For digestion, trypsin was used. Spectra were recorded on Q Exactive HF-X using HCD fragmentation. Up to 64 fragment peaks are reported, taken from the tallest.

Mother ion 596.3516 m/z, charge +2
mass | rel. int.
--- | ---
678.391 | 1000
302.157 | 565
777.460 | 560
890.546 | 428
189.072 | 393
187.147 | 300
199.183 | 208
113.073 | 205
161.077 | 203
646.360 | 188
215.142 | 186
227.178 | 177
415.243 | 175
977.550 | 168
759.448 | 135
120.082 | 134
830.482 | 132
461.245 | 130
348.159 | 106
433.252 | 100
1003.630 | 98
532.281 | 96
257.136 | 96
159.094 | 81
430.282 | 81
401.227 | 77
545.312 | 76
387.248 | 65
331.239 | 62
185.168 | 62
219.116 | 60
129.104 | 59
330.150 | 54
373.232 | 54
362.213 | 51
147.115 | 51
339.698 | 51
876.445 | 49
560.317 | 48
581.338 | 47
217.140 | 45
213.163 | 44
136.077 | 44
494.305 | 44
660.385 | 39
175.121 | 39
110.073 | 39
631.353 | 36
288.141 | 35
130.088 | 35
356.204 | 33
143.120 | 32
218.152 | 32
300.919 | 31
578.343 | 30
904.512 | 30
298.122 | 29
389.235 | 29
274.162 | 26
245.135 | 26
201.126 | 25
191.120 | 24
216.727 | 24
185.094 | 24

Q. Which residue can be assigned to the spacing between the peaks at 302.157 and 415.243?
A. The gap amounts to 113.086; the matching residue is leucine or isoleucine (L/I) at residue mass 113.084.

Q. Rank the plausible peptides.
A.
1) GMIIVPSYLAK - high, 99%

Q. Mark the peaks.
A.
ion	m/z
y1+	147.115
y2+	218.152
y3+	331.239
y4+	494.305
y5+	581.338
y6+	678.391
y6++	339.698
y7+	777.460
y7++	389.235
y8+	890.546
y9+	1003.630
b2+	189.072
b3+	302.157
b4+	415.243
y1-H2O+	129.104
y1-NH3+	130.088
y2-NH3+	201.126
y6-H2O+	660.385
y7-H2O+	759.448
a2+	161.077
a3+	274.162
a4+	387.248
int(PS)	185.094
int(IV-CO)	185.168
int(II-CO)	199.183
int(IV)	213.163
int(MI-CO)	217.140
int(II)	227.178
int(MI)	245.135
int(PSY-H2O)	330.150
int(PSY)	348.159
int(PSYL)	461.245
int(PSYLA)	532.281
immonium Y	136.077

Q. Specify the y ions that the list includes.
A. y1, y2, y3, y4, y5, y6, y7, y8 and y9.

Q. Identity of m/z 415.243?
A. m/z 415.243: b4+, the first 4 residues (GMII), charge 1+.

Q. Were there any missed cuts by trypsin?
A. No missed sites.

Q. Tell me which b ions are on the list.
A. b2, b3 and b4.